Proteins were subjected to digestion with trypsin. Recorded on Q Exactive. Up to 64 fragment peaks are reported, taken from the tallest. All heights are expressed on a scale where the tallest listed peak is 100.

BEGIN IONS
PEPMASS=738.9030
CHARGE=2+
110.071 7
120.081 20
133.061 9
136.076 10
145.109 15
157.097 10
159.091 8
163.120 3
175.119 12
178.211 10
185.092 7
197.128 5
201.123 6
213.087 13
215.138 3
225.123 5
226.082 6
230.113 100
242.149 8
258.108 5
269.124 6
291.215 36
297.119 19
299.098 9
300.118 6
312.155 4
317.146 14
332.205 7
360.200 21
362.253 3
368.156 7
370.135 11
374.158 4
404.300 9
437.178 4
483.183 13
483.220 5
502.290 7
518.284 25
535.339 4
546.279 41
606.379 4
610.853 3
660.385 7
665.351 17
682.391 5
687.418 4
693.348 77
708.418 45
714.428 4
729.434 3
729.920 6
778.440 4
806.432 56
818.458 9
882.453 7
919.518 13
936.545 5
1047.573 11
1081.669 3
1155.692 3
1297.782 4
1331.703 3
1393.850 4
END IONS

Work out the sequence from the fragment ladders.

Charge 2+ and m/z 738.9030 put the neutral mass of the precursor at 1475.791 Da.

y series, reading in from the C-terminus, initial value water plus a proton (19.018):
y1 133.061: +114.043 = N
y2 230.113: +97.052 = P
y3 317.146: +87.033 = S
Step from the last y ion to MH+: 1159.65 = a gap, not read here

Beginning at a proton (1.007), read the b ions from the N-terminus:
b? 360.200: +359.193 = a gap that could be N + T, or Q + S, after taking off the terminal +144.10
b? 546.279: +186.079 = W
b? 693.348: +147.069 = F
b? 806.432: +113.084 = L/I
b? 919.518: +113.086 = L/I
b? 1047.573: +128.055 = Q

The complement of y 317.146 lies 113.09 from b 1047.573: L/I

The steps fix [359.193 Da]WFLLQLSPN, where a mass stands for residues that they leave open. Each L may be isoleucine.

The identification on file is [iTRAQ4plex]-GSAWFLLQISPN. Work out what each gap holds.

The gap of 359.193 is [iTRAQ4plex]-GSA, calculated 359.193.
The peptide's calculated mass is 1475.789 Da.

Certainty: 0.99
Peaks accounted for:
| m/z | ion |
|---|---|
| 133.061 | y1 |
| 230.113 | y2 |
| 317.146 | y3 |
| 360.200 | b3 |
| 546.279 | b4 |
| 693.348 | b5 |
| 806.432 | b6 |
| 919.518 | b7 |
| 1047.573 | b8 |
| 213.087 | y2-NH3 |
| 300.118 | y3-NH3 |
| 332.205 | a3 |
| 518.284 | a4 |
| 665.351 | a5 |
| 778.440 | a6 |
| 157.097 | int. SP-CO |
| 185.092 | int. SP |
| 201.123 | int. IS |
| 242.149 | int. LQ |
| 120.081 | imm F |
| 159.091 | imm W |
| 145.109 | intact tag |